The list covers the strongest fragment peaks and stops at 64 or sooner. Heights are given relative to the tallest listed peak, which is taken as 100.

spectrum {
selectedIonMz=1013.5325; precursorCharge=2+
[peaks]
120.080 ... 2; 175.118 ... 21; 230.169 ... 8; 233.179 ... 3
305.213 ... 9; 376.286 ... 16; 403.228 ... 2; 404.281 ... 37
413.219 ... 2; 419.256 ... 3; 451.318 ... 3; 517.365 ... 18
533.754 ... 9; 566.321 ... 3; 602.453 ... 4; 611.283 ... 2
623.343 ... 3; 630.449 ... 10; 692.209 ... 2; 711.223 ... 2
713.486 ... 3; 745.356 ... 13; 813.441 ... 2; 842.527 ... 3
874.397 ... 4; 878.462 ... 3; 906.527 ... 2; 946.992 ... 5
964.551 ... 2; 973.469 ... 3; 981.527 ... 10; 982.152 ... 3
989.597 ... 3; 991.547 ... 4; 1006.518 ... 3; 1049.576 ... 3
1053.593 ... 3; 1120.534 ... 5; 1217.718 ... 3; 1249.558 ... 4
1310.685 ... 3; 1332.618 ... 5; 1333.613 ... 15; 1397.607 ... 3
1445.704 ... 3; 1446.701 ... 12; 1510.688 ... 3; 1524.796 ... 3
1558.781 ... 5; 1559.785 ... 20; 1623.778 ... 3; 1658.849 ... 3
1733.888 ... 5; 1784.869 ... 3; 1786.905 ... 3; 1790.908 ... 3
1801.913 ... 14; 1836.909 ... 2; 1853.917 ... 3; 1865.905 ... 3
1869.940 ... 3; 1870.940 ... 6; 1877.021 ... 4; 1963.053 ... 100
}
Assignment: (+304.21)-VLLM(+15.99)EFVEGGQVNDR, almost certain
Modifications: a TMTpro tag on the N-terminus and oxidation on M4
Chemical formula: C82[13C]7H145N21[15N]2O28S
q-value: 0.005
Fragment matches: b1 (404.281), y1 (175.118), b2 (517.365), a1 (376.286), y7 (745.356), prec-CH4SO²⁺ (981.527), b3 (630.449), whole tag (305.213), y14-CH4SO (1558.781), y10 (1120.534), y12-CH4SO (1332.618), a3 (602.453), y8 (874.397), b4-CH4SO (713.486), y13-CH4SO (1445.704), b6 (1053.593), b6-CH4SO (989.597), b5-CH4SO (842.527), y9 (973.469), imm(F) (120.080), b5 (906.527)

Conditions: Source species: Mus musculus. Experimental condition: strain: C57BL/6J; genotype: wild type; mixed in run: ages 6, 15, 24 and 30 months. Proteins were proteolysed with trypsin. MS/MS acquired on Orbitrap Fusion Lumos.